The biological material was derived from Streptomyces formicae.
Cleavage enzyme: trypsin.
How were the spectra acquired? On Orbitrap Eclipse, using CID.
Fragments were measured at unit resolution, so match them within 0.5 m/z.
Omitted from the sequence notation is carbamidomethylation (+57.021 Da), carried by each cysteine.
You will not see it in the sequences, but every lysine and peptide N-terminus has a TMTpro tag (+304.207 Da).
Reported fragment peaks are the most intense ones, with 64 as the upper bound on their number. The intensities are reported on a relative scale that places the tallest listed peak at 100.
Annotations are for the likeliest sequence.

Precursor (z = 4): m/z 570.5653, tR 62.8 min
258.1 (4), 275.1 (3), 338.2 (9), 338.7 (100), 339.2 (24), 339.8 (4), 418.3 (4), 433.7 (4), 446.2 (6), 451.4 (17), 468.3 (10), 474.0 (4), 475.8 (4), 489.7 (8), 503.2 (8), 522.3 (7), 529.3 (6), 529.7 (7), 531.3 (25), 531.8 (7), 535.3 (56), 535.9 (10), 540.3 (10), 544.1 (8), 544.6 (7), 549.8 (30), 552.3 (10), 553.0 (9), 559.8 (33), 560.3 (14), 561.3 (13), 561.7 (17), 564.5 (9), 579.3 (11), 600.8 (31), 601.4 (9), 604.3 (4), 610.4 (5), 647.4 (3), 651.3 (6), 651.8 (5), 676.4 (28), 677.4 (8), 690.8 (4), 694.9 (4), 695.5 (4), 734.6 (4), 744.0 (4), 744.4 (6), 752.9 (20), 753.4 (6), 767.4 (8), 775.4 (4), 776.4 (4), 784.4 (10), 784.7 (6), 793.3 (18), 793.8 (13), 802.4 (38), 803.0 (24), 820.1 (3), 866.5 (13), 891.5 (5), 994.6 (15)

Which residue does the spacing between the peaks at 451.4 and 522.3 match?
The two peaks differ by 70.9; this matches alanine (A), residue mass 71.0.

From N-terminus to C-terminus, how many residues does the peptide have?
18 residues.

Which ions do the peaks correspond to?
338.7 y4^2, 802.4 b14^2, 559.8 b9-H2O^2, 600.8 y10^2, 676.4 y4, 752.9 b13^2 or y13^2, 451.4 y1, 579.3 y3, 677.4 y4+i, 522.3 y2, 651.3 y11^2, 891.5 b6, 418.3 b1, 694.9 y12^2, 775.4 y5, 647.4 b4

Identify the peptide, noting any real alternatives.
IGTAEDSTGPAAEVPGAK (near certain, 99%)

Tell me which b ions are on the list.
b1, b4, b6 and b14.